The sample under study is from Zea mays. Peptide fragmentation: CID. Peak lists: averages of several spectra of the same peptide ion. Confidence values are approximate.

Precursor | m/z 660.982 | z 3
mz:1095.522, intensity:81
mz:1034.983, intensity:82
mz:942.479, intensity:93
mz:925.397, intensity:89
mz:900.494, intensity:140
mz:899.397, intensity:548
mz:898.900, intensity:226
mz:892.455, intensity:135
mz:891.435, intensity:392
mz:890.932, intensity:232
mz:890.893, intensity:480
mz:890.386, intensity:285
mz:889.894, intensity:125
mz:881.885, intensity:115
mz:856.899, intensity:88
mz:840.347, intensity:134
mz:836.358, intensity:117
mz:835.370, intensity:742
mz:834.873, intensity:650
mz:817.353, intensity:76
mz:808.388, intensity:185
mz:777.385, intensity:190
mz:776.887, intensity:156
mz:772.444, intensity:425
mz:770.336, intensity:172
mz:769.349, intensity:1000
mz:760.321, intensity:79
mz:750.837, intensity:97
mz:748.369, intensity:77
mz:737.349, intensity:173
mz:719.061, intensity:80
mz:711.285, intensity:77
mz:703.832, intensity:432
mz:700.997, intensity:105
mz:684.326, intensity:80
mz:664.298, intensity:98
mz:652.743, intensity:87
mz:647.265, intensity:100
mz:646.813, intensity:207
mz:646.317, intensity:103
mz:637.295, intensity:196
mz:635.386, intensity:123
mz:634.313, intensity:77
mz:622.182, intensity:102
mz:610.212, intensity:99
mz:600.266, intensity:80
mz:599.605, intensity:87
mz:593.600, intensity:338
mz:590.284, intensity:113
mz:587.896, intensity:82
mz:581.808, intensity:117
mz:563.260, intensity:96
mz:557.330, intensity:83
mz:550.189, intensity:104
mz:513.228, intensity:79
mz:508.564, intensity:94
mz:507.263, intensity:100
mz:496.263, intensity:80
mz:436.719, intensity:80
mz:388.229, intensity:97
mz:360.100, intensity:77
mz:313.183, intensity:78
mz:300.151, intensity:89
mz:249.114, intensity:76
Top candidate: AIQMMDEDFQHTVFLR (99%)
Modified residues: none | Chemical formula: C87H133N23O26S2 | Theoretical neutral mass: 1979.9234 Da | Intensity explained: 47% | Residues the ladder does not order: D8-F9, T12-R16
Assigned peaks: 635.386 [y5], 772.444 [y6 +H], 900.494 [y7 +Q], 581.808 [y9²⁺ +DF], 646.317 [y10²⁺ +E], 703.832 [y11²⁺ +D], 769.349 [y12²⁺ +M], 834.873 [y13²⁺ +M], 898.900 [y14²⁺ +Q], 599.605 [y14³⁺], 637.295 [y15³⁺ +I], 313.183 [b3 +AIQ], 889.894 [y14-H2O²⁺], 890.386 [y14-NH3²⁺], 360.100 [int. DED], 835.370 [y13²⁺ M+1], 890.893 [y14-NH3²⁺ M+1]